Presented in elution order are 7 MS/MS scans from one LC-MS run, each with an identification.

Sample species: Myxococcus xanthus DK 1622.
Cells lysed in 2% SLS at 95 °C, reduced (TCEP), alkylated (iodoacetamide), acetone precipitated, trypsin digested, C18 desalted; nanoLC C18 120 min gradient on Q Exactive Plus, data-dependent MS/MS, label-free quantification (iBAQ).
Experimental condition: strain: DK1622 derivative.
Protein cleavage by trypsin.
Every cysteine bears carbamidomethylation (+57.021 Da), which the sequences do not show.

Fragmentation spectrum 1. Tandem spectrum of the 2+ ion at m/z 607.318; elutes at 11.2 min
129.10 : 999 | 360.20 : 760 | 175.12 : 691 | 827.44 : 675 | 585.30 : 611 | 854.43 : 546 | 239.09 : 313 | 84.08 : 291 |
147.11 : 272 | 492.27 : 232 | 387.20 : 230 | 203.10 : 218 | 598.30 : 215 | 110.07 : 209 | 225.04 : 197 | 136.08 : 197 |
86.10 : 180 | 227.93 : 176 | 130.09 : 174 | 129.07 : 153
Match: TERPAAIDNAR (very likely)
Mods: none; Order not fixed by the main ion series: T1-E2, P4-D8, N9-A10
Explained peaks:
129.10 : 999 "?" | 360.20 : 760 "y3" | 175.12 : 691 "y1" | 827.44 : 675 "y8" | 585.30 : 611 "?" | 854.43 : 546 "b8" | 239.09 : 313 "?" | 84.08 : 291 "?" |
147.11 : 272 "?" | 492.27 : 232 "y9++" | 387.20 : 230 "b3" | 203.10 : 218 "a2" | 598.30 : 215 "parent-H2O++" | 110.07 : 209 "?" | 225.04 : 197 "?" | 136.08 : 197 "?" |
86.10 : 180 "immonium L/I" | 227.93 : 176 "?" | 130.09 : 174 "?" | 129.07 : 153 "?"

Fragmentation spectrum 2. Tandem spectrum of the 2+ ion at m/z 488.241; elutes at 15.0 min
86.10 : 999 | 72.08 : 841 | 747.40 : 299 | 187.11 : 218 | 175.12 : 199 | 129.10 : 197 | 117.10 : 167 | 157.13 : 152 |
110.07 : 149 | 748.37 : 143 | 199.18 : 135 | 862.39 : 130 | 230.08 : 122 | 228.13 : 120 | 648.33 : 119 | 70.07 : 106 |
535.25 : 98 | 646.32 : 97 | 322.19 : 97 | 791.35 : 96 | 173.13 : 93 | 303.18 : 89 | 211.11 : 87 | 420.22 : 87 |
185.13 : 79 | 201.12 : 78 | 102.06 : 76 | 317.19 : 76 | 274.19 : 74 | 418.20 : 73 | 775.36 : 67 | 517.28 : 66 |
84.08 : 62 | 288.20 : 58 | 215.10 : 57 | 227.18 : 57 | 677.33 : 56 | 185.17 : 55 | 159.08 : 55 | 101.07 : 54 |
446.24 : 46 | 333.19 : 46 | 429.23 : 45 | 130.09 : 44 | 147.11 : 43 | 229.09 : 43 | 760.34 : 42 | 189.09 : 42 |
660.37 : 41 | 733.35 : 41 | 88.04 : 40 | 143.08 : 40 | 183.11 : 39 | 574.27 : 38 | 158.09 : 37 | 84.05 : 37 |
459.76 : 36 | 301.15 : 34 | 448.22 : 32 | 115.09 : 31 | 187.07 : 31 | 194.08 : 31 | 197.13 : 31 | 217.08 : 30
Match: LSEEVDAGR (near certain)
Mods: none; Order not fixed by the main ion series: A7-G8
Explained peaks:
86.10 : 999 "immonium L/I" | 72.08 : 841 "immonium V" | 747.40 : 299 "?" | 187.11 : 218 "int VD-CO" | 175.12 : 199 "y1" | 129.10 : 197 "?" | 117.10 : 167 "?" | 157.13 : 152 "?" |
110.07 : 149 "?" | 748.37 : 143 "?" | 199.18 : 135 "?" | 862.39 : 130 "y8" | 230.08 : 122 "?" | 228.13 : 120 "?" | 648.33 : 119 "?" | 70.07 : 106 "?" |
535.25 : 98 "?" | 646.32 : 97 "y6" | 322.19 : 97 "?" | 791.35 : 96 "?" | 173.13 : 93 "a2" | 303.18 : 89 "y3" | 211.11 : 87 "?" | 420.22 : 87 "?" |
185.13 : 79 "?" | 201.12 : 78 "b2" | 102.06 : 76 "immonium E" | 317.19 : 76 "?" | 274.19 : 74 "?" | 418.20 : 73 "y4" | 775.36 : 67 "y7" | 517.28 : 66 "y5" |
84.08 : 62 "?" | 288.20 : 58 "?" | 215.10 : 57 "int VD" | 227.18 : 57 "?" | 677.33 : 56 "?" | 185.17 : 55 "?" | 159.08 : 55 "int DA-CO" | 101.07 : 54 "?" |
446.24 : 46 "?" | 333.19 : 46 "?" | 429.23 : 45 "?" | 130.09 : 44 "?" | 147.11 : 43 "?" | 229.09 : 43 "?" | 760.34 : 42 "?" | 189.09 : 42 "int SE-CO" |
660.37 : 41 "?" | 733.35 : 41 "?" | 88.04 : 40 "immonium D" | 143.08 : 40 "?" | 183.11 : 39 "b2-H2O" | 574.27 : 38 "?" | 158.09 : 37 "y1-NH3" | 84.05 : 37 "immonium E-H2O" |
459.76 : 36 "?" | 301.15 : 34 "?" | 448.22 : 32 "?" | 115.09 : 31 "?" | 187.07 : 31 "int DA" | 194.08 : 31 "?" | 197.13 : 31 "?" | 217.08 : 30 "int SE"

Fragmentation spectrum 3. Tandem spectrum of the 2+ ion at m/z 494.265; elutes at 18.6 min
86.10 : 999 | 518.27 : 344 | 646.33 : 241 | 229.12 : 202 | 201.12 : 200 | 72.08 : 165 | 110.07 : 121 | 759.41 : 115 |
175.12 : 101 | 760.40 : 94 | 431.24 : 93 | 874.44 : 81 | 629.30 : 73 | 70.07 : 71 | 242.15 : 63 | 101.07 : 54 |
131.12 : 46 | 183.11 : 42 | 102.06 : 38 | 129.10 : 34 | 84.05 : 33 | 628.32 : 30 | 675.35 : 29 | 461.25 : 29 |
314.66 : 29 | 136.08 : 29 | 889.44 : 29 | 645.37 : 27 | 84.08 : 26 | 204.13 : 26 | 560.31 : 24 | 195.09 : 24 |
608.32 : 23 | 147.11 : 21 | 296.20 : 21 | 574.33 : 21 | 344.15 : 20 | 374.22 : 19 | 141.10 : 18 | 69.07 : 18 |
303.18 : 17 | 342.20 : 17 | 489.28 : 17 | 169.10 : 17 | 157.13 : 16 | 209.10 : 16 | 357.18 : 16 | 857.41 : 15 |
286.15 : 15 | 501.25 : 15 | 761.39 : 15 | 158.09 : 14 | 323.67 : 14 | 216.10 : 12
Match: LDIQSGAQR (near certain)
Mods: none; Order not fixed by the main ion series: none
Explained peaks:
86.10 : 999 "immonium L/I" | 518.27 : 344 "y5" | 646.33 : 241 "y6" | 229.12 : 202 "b2" | 201.12 : 200 "a2" | 72.08 : 165 "?" | 110.07 : 121 "?" | 759.41 : 115 "y7" |
175.12 : 101 "y1" | 760.40 : 94 "?" | 431.24 : 93 "y4" | 874.44 : 81 "y8" | 629.30 : 73 "y6-NH3" | 70.07 : 71 "?" | 242.15 : 63 "int IQ" | 101.07 : 54 "immonium Q" |
131.12 : 46 "?" | 183.11 : 42 "?" | 102.06 : 38 "?" | 129.10 : 34 "?" | 84.05 : 33 "immonium Q-NH3" | 628.32 : 30 "y6-H2O" | 675.35 : 29 "?" | 461.25 : 29 "?" |
314.66 : 29 "y6-H2O++" | 136.08 : 29 "?" | 889.44 : 29 "?" | 645.37 : 27 "?" | 84.08 : 26 "?" | 204.13 : 26 "?" | 560.31 : 24 "?" | 195.09 : 24 "?" |
608.32 : 23 "?" | 147.11 : 21 "?" | 296.20 : 21 "?" | 574.33 : 21 "?" | 344.15 : 20 "?" | 374.22 : 19 "y3" | 141.10 : 18 "?" | 69.07 : 18 "?" |
303.18 : 17 "y2" | 342.20 : 17 "b3" | 489.28 : 17 "?" | 169.10 : 17 "?" | 157.13 : 16 "?" | 209.10 : 16 "?" | 357.18 : 16 "int DIQ" | 857.41 : 15 "y8-NH3" |
286.15 : 15 "y2-NH3" | 501.25 : 15 "y5-NH3" | 761.39 : 15 "?" | 158.09 : 14 "y1-NH3" | 323.67 : 14 "y6++" | 216.10 : 12 "int QS"
Probable co-eluting peptide: VEDALNATR, 2+, precursor 494.76. Ions: 461.25 (y4) | 574.33 (y5) | 645.37 (y6) | 760.40 (y7) | 889.44 (y8)

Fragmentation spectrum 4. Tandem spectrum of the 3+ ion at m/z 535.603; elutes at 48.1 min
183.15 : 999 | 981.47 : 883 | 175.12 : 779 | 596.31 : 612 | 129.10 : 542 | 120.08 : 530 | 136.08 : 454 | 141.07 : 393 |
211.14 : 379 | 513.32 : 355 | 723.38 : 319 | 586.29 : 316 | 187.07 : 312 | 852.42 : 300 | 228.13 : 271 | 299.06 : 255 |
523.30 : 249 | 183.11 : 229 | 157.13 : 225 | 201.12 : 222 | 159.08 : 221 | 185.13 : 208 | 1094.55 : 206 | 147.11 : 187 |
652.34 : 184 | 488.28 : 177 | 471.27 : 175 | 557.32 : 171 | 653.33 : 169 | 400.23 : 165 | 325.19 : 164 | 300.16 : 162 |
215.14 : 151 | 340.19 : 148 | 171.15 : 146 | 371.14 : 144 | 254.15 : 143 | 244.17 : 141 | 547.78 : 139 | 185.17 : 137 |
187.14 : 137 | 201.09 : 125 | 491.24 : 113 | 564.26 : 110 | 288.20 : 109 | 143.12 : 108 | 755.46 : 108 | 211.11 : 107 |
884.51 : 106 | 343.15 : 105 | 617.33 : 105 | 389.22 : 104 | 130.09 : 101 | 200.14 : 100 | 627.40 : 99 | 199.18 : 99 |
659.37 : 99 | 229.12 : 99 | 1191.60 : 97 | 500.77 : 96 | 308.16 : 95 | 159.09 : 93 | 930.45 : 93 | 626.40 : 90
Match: ADLNPIEEAEGYKR (near certain)
Mods: none; Order not fixed by the main ion series: A1-D2, G11-K13
Explained peaks:
183.15 : 999 "?" | 981.47 : 883 "y8" | 175.12 : 779 "y1" | 596.31 : 612 "y10++" | 129.10 : 542 "?" | 120.08 : 530 "?" | 136.08 : 454 "immonium Y" | 141.07 : 393 "?" |
211.14 : 379 "?" | 513.32 : 355 "?" | 723.38 : 319 "y6" | 586.29 : 316 "?" | 187.07 : 312 "b2" | 852.42 : 300 "y7" | 228.13 : 271 "?" | 299.06 : 255 "?" |
523.30 : 249 "y4" | 183.11 : 229 "?" | 157.13 : 225 "?" | 201.12 : 222 "?" | 159.08 : 221 "a2" | 185.13 : 208 "?" | 1094.55 : 206 "y9" | 147.11 : 187 "?" |
652.34 : 184 "y5" | 488.28 : 177 "?" | 471.27 : 175 "?" | 557.32 : 171 "?" | 653.33 : 169 "y11++" | 400.23 : 165 "?" | 325.19 : 164 "int LNP" | 300.16 : 162 "b3" |
215.14 : 151 "?" | 340.19 : 148 "int PIE" | 171.15 : 146 "?" | 371.14 : 144 "?" | 254.15 : 143 "?" | 244.17 : 141 "?" | 547.78 : 139 "y9++" | 185.17 : 137 "?" |
187.14 : 137 "?" | 201.09 : 125 "?" | 491.24 : 113 "y8++" | 564.26 : 110 "?" | 288.20 : 109 "?" | 143.12 : 108 "?" | 755.46 : 108 "?" | 211.11 : 107 "?" |
884.51 : 106 "?" | 343.15 : 105 "?" | 617.33 : 105 "?" | 389.22 : 104 "?" | 130.09 : 101 "?" | 200.14 : 100 "?" | 627.40 : 99 "?" | 199.18 : 99 "?" |
659.37 : 99 "?" | 229.12 : 99 "?" | 1191.60 : 97 "y10" | 500.77 : 96 "?" | 308.16 : 95 "?" | 159.09 : 93 "?" | 930.45 : 93 "?" | 626.40 : 90 "?"

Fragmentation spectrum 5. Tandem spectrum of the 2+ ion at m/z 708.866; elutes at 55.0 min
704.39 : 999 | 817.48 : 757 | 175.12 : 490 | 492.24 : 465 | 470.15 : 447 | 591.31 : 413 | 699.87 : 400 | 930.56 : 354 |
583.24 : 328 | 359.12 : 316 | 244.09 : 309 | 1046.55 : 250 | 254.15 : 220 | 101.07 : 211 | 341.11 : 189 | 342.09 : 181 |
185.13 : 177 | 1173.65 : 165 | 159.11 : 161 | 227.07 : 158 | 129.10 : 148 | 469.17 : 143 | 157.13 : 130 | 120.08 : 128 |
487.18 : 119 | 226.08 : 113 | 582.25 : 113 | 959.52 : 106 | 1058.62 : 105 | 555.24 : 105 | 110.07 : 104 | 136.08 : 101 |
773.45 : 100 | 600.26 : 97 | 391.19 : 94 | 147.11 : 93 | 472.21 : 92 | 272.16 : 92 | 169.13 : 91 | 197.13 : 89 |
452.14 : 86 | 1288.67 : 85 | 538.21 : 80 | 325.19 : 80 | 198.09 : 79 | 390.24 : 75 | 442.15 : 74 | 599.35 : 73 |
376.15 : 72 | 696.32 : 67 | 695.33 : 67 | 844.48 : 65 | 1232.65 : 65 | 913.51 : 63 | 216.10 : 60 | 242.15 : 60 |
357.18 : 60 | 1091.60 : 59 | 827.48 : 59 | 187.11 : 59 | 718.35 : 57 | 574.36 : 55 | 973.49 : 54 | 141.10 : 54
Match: QDDQLILVTTDR (very likely)
Mods: none; Order not fixed by the main ion series: T10-D11
Explained peaks:
704.39 : 999 "y6" | 817.48 : 757 "y7" | 175.12 : 490 "y1" | 492.24 : 465 "y4" | 470.15 : 447 "b4-NH3" | 591.31 : 413 "y5" | 699.87 : 400 "parent-H2O++" | 930.56 : 354 "y8" |
583.24 : 328 "b5-NH3" | 359.12 : 316 "b3" | 244.09 : 309 "b2" | 1046.55 : 250 "?" | 254.15 : 220 "?" | 101.07 : 211 "a1" | 341.11 : 189 "b3-H2O" | 342.09 : 181 "b3-NH3" |
185.13 : 177 "?" | 1173.65 : 165 "y10" | 159.11 : 161 "?" | 227.07 : 158 "b2-NH3" | 129.10 : 148 "?" | 469.17 : 143 "b4-H2O" | 157.13 : 130 "?" | 120.08 : 128 "?" |
487.18 : 119 "b4" | 226.08 : 113 "b2-H2O" | 582.25 : 113 "b5-H2O" | 959.52 : 106 "?" | 1058.62 : 105 "y9" | 555.24 : 105 "?" | 110.07 : 104 "?" | 136.08 : 101 "?" |
773.45 : 100 "?" | 600.26 : 97 "b5" | 391.19 : 94 "y3" | 147.11 : 93 "?" | 472.21 : 92 "int DDQL" | 272.16 : 92 "?" | 169.13 : 91 "?" | 197.13 : 89 "?" |
452.14 : 86 "?" | 1288.67 : 85 "y11" | 538.21 : 80 "?" | 325.19 : 80 "?" | 198.09 : 79 "?" | 390.24 : 75 "?" | 442.15 : 74 "?" | 599.35 : 73 "?" |
376.15 : 72 "?" | 696.32 : 67 "b6-NH3" | 695.33 : 67 "b6-H2O" | 844.48 : 65 "?" | 1232.65 : 65 "?" | 913.51 : 63 "?" | 216.10 : 60 "a2" | 242.15 : 60 "int QL" |
357.18 : 60 "int DQL" | 1091.60 : 59 "?" | 827.48 : 59 "?" | 187.11 : 59 "?" | 718.35 : 57 "?" | 574.36 : 55 "?" | 973.49 : 54 "?" | 141.10 : 54 "?"

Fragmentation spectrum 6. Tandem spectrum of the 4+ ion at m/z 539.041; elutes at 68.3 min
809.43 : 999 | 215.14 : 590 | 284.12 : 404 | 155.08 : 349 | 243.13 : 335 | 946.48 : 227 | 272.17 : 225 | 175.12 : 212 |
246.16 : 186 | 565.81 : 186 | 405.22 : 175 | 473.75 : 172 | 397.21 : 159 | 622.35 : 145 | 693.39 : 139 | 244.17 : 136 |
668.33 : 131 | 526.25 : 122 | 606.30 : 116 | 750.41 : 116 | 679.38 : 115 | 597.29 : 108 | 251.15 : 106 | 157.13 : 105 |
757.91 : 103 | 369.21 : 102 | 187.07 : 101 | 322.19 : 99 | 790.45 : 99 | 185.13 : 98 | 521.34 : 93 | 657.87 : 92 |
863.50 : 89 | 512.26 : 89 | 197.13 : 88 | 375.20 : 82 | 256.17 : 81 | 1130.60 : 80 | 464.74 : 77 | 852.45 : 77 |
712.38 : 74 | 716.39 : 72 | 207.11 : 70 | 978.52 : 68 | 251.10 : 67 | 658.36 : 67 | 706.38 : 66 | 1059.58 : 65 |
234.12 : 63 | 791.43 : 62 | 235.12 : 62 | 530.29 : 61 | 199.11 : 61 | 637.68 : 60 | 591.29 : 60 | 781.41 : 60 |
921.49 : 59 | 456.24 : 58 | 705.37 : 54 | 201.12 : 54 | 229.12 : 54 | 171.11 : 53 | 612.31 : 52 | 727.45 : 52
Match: IEPGEIEAALALHPTVHEAR (near certain)
Mods: none; Order not fixed by the main ion series: I1-E2, P3-G4, T15-V16
Explained peaks:
809.43 : 999 "y7" | 215.14 : 590 "a2" | 284.12 : 404 "int EPG" | 155.08 : 349 "int PG" | 243.13 : 335 "b2" | 946.48 : 227 "y8" | 272.17 : 225 "?" | 175.12 : 212 "y1" |
246.16 : 186 "y2" | 565.81 : 186 "y10++" | 405.22 : 175 "y7++" | 473.75 : 172 "y8++" | 397.21 : 159 "b4" | 622.35 : 145 "y11++" | 693.39 : 139 "y13++" | 244.17 : 136 "?" |
668.33 : 131 "?" | 526.25 : 122 "b5" | 606.30 : 116 "?" | 750.41 : 116 "?" | 679.38 : 115 "?" | 597.29 : 108 "int PGEIEA" | 251.15 : 106 "int LH" | 157.13 : 105 "int AL-CO" |
757.91 : 103 "y14++" | 369.21 : 102 "a4" | 187.07 : 101 "int GE" | 322.19 : 99 "int ALH" | 790.45 : 99 "?" | 185.13 : 98 "int AL" | 521.34 : 93 "?" | 657.87 : 92 "y12++" |
863.50 : 89 "?" | 512.26 : 89 "y4" | 197.13 : 88 "?" | 375.20 : 82 "y3" | 256.17 : 81 "int AAL" | 1130.60 : 80 "y10" | 464.74 : 77 "y8-H2O++" | 852.45 : 77 "?" |
712.38 : 74 "y6" | 716.39 : 72 "?" | 207.11 : 70 "?" | 978.52 : 68 "?" | 251.10 : 67 "?" | 658.36 : 67 "?" | 706.38 : 66 "?" | 1059.58 : 65 "y9" |
234.12 : 63 "?" | 791.43 : 62 "?" | 235.12 : 62 "int HP" | 530.29 : 61 "y9++" | 199.11 : 61 "int PT" | 637.68 : 60 "y18+++" | 591.29 : 60 "?" | 781.41 : 60 "?" |
921.49 : 59 "?" | 456.24 : 58 "?" | 705.37 : 54 "?" | 201.12 : 54 "int TV" | 229.12 : 54 "?" | 171.11 : 53 "int PT-CO" | 612.31 : 52 "?" | 727.45 : 52 "?"

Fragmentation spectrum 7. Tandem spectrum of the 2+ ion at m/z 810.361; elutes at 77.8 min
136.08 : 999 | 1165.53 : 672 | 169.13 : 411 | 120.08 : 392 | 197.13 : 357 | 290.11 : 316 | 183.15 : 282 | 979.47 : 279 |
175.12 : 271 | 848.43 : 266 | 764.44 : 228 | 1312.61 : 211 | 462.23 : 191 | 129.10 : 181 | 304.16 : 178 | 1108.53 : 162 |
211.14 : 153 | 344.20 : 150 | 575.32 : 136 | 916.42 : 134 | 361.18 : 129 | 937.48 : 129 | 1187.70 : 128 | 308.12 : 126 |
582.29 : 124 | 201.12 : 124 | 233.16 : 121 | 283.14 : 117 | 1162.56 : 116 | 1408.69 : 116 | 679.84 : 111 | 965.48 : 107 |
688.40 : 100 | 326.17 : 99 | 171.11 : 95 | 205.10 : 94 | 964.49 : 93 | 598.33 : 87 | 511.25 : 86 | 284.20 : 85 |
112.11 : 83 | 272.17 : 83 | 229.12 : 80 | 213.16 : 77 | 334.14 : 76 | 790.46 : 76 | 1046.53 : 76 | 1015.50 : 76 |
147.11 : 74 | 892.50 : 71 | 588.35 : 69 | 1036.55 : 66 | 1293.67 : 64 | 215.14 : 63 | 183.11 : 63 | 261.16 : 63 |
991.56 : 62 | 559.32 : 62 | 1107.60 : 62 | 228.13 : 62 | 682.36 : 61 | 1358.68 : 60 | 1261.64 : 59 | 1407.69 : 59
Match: GSYFGEMCLLTGER (near certain)
Mods: only the fixed ones; Order not fixed by the main ion series: G1-Y3, G5-E6
Explained peaks:
136.08 : 999 "immonium Y" | 1165.53 : 672 "y10" | 169.13 : 411 "?" | 120.08 : 392 "immonium F" | 197.13 : 357 "int LT-H2O" | 290.11 : 316 "b3-H2O" | 183.15 : 282 "?" | 979.47 : 279 "y8" |
175.12 : 271 "y1" | 848.43 : 266 "y7" | 764.44 : 228 "?" | 1312.61 : 211 "y11" | 462.23 : 191 "y4" | 129.10 : 181 "?" | 304.16 : 178 "y2" | 1108.53 : 162 "?" |
211.14 : 153 "?" | 344.20 : 150 "?" | 575.32 : 136 "y5" | 916.42 : 134 "?" | 361.18 : 129 "y3" | 937.48 : 129 "?" | 1187.70 : 128 "?" | 308.12 : 126 "b3" |
582.29 : 124 "?" | 201.12 : 124 "?" | 233.16 : 121 "?" | 283.14 : 117 "?" | 1162.56 : 116 "?" | 1408.69 : 116 "?" | 679.84 : 111 "?" | 965.48 : 107 "?" |
688.40 : 100 "y6" | 326.17 : 99 "?" | 171.11 : 95 "?" | 205.10 : 94 "int FG" | 964.49 : 93 "?" | 598.33 : 87 "?" | 511.25 : 86 "?" | 284.20 : 85 "?" |
112.11 : 83 "?" | 272.17 : 83 "?" | 229.12 : 80 "?" | 213.16 : 77 "?" | 334.14 : 76 "int FGE" | 790.46 : 76 "?" | 1046.53 : 76 "?" | 1015.50 : 76 "?" |
147.11 : 74 "?" | 892.50 : 71 "?" | 588.35 : 69 "?" | 1036.55 : 66 "?" | 1293.67 : 64 "?" | 215.14 : 63 "int LT" | 183.11 : 63 "?" | 261.16 : 63 "?" |
991.56 : 62 "?" | 559.32 : 62 "?" | 1107.60 : 62 "?" | 228.13 : 62 "?" | 682.36 : 61 "?" | 1358.68 : 60 "?" | 1261.64 : 59 "?" | 1407.69 : 59 "?"